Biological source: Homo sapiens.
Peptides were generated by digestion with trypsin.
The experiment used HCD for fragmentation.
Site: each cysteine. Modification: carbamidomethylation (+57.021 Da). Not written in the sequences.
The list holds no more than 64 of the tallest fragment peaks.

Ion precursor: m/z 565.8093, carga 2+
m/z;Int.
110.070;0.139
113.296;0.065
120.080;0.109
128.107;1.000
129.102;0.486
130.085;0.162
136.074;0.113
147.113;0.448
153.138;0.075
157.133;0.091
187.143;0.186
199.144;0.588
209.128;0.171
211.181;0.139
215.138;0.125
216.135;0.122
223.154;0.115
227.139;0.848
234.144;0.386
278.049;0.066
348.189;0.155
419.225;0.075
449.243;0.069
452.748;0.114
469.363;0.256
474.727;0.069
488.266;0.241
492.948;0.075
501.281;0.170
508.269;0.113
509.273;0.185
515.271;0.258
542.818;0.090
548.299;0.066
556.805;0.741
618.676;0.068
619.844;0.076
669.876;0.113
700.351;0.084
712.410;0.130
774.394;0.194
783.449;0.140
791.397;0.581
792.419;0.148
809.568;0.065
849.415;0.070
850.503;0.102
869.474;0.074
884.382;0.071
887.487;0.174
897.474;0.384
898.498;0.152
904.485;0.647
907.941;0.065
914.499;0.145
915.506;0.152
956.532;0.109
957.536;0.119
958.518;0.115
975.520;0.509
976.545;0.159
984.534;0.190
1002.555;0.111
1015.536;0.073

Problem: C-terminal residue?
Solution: Lysine, K.

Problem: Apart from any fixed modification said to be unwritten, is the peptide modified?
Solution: Yes. To report: acetylation on the N-terminus.

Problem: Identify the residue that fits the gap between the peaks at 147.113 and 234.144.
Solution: The gap comes to 87.031. The residue that fits is serine (S), residue mass 87.032.

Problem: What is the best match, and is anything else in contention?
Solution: [Acetyl]-LAISREANSK, 99%

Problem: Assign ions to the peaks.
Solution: 128.107 = a(1) | 129.102 = y(1)-18 | 130.085 = y(1)-17 | 147.113 = y(1) | 199.144 = a(2) | 209.128 = b(2)-18 | 216.135 = y(2)-18 | 227.139 = b(2) | 234.144 = y(2) | 348.189 = y(3) | 419.225 = y(4) | 449.243 = b(8)^2 | 452.748 = y(8)^2 | 488.266 = y(9)^2 | 556.805 = p-18^2 | 791.397 = y(7) | 897.474 = b(8) | 904.485 = y(8) | 975.520 = y(9)

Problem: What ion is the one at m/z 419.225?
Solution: Identity of m/z 419.225: y(4) - the last 4 residues (ANSK), charge 1+.